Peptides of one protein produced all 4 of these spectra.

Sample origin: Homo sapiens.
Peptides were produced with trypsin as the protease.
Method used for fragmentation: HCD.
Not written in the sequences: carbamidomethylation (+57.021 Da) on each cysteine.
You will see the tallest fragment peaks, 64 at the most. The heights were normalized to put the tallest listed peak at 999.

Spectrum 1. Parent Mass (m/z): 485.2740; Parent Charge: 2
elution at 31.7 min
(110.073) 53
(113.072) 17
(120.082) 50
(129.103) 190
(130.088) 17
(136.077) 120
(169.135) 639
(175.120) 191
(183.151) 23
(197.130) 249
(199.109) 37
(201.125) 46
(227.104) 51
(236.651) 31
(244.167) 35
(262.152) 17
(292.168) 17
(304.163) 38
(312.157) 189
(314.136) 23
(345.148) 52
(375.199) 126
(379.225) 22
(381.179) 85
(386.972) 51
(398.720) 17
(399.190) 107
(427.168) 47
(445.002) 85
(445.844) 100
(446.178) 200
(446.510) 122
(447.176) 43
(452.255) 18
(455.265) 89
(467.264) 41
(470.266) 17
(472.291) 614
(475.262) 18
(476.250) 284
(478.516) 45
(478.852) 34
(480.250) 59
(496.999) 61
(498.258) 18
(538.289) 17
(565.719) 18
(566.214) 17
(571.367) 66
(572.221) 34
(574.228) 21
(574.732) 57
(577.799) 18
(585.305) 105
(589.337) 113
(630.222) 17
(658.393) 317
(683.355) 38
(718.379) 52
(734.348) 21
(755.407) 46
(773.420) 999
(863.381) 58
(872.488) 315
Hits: {"PVDSVPLSR": "almost certain, 99%"}
Fragment assignments: 169.135 is a2; 175.120 is y1; 197.130 is b2; 201.125 is internal-LS; 236.651 is y4(2+); 262.152 is y2; 312.157 is b3; 381.179 is b4-H2O; 399.190 is b4; 455.265 is y4-NH3; 470.266 is a5; 472.291 is y4; 480.250 is b5-H2O; 498.258 is b5; 658.393 is y6; 755.407 is y7-H2O; 773.420 is y7; 872.488 is y8

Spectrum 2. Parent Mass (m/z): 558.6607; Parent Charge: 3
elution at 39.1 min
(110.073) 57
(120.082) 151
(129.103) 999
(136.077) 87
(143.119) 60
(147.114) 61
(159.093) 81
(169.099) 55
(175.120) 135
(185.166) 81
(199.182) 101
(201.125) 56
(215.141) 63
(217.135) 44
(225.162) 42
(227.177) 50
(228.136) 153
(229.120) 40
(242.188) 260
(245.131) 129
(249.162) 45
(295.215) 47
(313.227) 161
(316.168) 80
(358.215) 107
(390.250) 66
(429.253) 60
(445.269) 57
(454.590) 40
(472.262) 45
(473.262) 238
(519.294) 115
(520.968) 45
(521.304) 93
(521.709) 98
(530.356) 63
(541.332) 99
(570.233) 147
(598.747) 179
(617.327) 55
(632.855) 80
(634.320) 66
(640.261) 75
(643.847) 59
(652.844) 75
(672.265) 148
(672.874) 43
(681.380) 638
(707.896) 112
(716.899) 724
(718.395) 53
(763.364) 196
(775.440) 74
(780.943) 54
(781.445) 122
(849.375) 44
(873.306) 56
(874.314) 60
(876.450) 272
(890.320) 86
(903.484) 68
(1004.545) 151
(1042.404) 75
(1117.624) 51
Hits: {"LKAPFLKIEDESRK": "almost certain, 99%"}
Fragment assignments: 120.082 is imm F; 129.103 is y1-H2O; 147.114 is y1; 169.099 is internal-AP; 217.135 is internal-PF-CO; 225.162 is b2-NH3; 242.188 is b2; 245.131 is internal-PF; 295.215 is b3-H2O; 313.227 is b3; 316.168 is internal-APF; 358.215 is internal-PFL; 390.250 is y3; 429.253 is internal-APFL; 454.590 is y11(3+); 519.294 is y4; 520.968 is y13(3+); 632.855 is y10(2+); 634.320 is y5; 681.380 is y11(2+); 707.896 is y12-H2O(2+); 716.899 is y12(2+); 763.364 is y6; 780.943 is y13(2+); 876.450 is y7; 1004.545 is y8; 1117.624 is y9

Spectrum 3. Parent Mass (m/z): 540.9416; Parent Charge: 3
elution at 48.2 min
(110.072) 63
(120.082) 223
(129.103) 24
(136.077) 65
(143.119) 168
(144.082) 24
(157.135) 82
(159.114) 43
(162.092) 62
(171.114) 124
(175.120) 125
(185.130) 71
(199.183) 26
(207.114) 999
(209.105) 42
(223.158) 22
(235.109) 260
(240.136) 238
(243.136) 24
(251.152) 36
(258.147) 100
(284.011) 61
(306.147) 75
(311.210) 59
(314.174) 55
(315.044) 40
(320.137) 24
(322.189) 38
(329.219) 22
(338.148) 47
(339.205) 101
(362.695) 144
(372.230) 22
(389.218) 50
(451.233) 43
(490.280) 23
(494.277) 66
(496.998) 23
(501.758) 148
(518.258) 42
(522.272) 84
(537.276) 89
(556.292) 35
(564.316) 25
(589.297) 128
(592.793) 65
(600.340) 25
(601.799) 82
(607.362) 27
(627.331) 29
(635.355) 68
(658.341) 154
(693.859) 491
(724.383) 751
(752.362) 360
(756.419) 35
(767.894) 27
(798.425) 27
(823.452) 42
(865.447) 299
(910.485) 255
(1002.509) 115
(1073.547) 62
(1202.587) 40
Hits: {"SFALEAHLYAEVDR": "almost certain, 99%"}
Fragment assignments: 110.072 is imm H; 120.082 is imm F; 136.077 is imm Y; 157.135 is internal-AL-CO; 175.120 is y1; 185.130 is internal-AL; 207.114 is a2; 209.105 is internal-AH; 223.158 is internal-HL-CO; 235.109 is b2; 243.136 is internal-LE; 251.152 is internal-HL; 306.147 is b3; 314.174 is internal-ALE; 320.137 is internal-EAH-H2O; 322.189 is internal-AHL; 338.148 is internal-EAH; 389.218 is y3; 451.233 is internal-LEAH; 501.758 is y8(2+); 518.258 is y4; 537.276 is y9(2+); 589.297 is y5; 592.793 is y10-H2O(2+); 601.799 is y10(2+); 658.341 is y11(2+); 693.859 is y12(2+); 752.362 is y6; 865.447 is y7; 1002.509 is y8; 1073.547 is y9; 1202.587 is y10

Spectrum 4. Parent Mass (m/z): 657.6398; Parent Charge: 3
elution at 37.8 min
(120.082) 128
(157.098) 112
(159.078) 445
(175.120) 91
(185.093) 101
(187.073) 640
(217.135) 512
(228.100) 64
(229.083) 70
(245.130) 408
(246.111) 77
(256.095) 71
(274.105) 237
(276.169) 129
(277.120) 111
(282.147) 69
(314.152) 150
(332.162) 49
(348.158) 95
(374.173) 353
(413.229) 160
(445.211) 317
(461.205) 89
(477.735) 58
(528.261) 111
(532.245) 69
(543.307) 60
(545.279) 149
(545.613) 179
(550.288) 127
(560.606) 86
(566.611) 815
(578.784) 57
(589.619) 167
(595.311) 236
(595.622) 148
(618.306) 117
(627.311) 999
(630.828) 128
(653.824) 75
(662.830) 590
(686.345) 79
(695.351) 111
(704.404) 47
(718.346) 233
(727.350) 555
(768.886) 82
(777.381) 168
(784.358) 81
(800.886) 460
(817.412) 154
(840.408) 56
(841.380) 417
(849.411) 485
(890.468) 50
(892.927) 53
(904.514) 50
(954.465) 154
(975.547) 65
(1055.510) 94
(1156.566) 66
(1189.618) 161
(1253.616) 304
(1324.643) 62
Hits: {"DASPFEAPTTLGSM(ox)HHTR": "almost certain, 99%"}
Fragment assignments: 120.082 is imm F; 157.098 is internal-SP-CO; 159.078 is a2; 175.120 is y1; 185.093 is internal-SP; 187.073 is b2; 217.135 is internal-PF-CO; 245.130 is internal-PF; 246.111 is a3; 256.095 is b3-H2O; 274.105 is b3; 276.169 is y2; 277.120 is internal-FE; 314.152 is internal-SPF-H2O; 332.162 is internal-SPF; 348.158 is internal-FEA; 374.173 is internal-PFE; 413.229 is y3; 445.211 is internal-PFEA; 461.205 is internal-SPFE; 477.735 is y8(2+); 528.261 is y9(2+); 550.288 is y4; 566.611 is y15(3+); 578.784 is y10(2+); 595.311 is y11-CH4SO(2+); 595.622 is y16(3+); 618.306 is y11-H2O(2+); 627.311 is y11(2+); 630.828 is y12-CH4SO(2+); 653.824 is y12-H2O(2+); 662.830 is y12(2+); 695.351 is y13-CH4SO(2+); 718.346 is y13-H2O(2+); 727.350 is y13(2+); 768.886 is y14-CH4SO(2+); 777.381 is y7-CH4SO; 784.358 is y6; 800.886 is y14(2+); 817.412 is y15-CH4SO(2+); 840.408 is y15-H2O(2+); 841.380 is y7; 849.411 is y15(2+); 890.468 is y8-CH4SO; 892.927 is y16(2+); 954.465 is y8; 1055.510 is y9; 1156.566 is y10; 1189.618 is y11-CH4SO; 1253.616 is y11; 1324.643 is y12

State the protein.
Protein DBF4 homolog B (DBF4B, Q8NFT6).

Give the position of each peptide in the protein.
PVDSVPLSR (136-144), LKAPFLKIEDESRK (226-239), DASPFEAPTTLGSMHHTR (260-277), SFALEAHLYAEVDR (322-335).

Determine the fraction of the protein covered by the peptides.
A total of 55 of 615 residues (9%).